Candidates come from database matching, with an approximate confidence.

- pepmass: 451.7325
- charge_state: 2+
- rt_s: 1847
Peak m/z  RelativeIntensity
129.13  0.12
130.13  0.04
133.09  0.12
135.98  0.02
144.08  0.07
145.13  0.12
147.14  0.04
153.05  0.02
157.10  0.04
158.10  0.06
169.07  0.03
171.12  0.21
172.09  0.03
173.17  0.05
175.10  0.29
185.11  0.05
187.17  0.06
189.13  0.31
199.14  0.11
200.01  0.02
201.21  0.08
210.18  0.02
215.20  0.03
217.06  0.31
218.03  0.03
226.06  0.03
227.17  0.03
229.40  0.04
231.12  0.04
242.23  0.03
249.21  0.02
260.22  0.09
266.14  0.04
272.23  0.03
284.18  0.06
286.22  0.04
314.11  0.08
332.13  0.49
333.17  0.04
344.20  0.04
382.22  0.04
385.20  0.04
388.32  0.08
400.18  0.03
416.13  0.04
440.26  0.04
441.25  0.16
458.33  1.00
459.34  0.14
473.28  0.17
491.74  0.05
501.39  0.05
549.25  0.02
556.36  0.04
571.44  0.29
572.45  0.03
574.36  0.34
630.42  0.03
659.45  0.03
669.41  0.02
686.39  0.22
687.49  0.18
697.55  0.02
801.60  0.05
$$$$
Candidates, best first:
- TDDIPSVR: 0.99
Modifications: none | Calculated monoisotopic mass: 901.4505 Da | Cleavages seen: 4 of 7 | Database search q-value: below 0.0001 | Protein: O-succinylhomoserine sulfhydrylase (metZ, I7FEA6) | Protein positions: 2-9 | Measured neutral mass: 901.450 Da | Residues whose order the peaks leave open: T1-D2, P5-V7
Marked peaks:
m/z 157.10: y1-H2O+
m/z 158.10: y1-NH3+
m/z 175.10: y1+
m/z 189.13: a2+
m/z 199.14: b2-H2O+
m/z 217.06: b2+
m/z 286.22: y5++
m/z 314.11: b3-H2O+
m/z 332.13: b3+
m/z 440.26: y4-H2O+
m/z 441.25: y4-NH3+
m/z 458.33: y4+
m/z 459.34: y4+ M+1
m/z 571.44: y5+
m/z 572.45: y5+ M+1
m/z 669.41: y6-NH3+
m/z 686.39: y6+

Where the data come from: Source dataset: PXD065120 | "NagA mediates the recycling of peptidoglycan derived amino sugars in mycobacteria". Sample source (organism): Mycolicibacterium smegmatis. Protease for the digest: trypsin. Mass spectrometer: Orbitrap Fusion. Fragment masses are of low resolution, good to about 0.5 m/z.